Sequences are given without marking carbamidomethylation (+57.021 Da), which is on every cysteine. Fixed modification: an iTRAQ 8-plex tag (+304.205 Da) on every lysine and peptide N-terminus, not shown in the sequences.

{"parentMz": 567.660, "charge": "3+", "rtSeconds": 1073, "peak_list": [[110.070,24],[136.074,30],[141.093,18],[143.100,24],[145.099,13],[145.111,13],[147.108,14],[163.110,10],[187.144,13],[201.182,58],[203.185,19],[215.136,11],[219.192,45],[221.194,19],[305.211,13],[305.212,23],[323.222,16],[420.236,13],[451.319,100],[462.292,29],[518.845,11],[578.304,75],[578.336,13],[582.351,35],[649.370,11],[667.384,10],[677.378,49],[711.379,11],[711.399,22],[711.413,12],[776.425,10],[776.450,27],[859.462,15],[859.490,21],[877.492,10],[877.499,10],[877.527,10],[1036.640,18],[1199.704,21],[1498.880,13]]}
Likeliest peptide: TGDVVTIEMK [secure]
Molecular formula: C60[13C]14H129N17[15N]2O23S
Calculated monoisotopic mass: 1699.9640 Da
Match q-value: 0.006
From protein: 3-isopropylmalate dehydratase (Ahy_A09g046633, A0A445BQI5)
Location: 204-213
Neutral mass: 1699.958 Da
Annotation: 305.21 [intact tag] | 451.32 [y1] | 578.30 [b3] | 582.35 [y2] | 677.38 [b4] | 711.40 [y3] | 776.45 [b5] | 859.49 [b6-H2O] | 877.49 [b6]

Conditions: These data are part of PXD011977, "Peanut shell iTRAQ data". This one is from Arachis hypogaea. Recorded for this sample: run type: fraction series; material: shell; extract: high-pH reversed-phase peptide fraction; itraq channels: mixed treatment conditions. The digestion used trypsin. Mass spectrometer: TripleTOF 5600.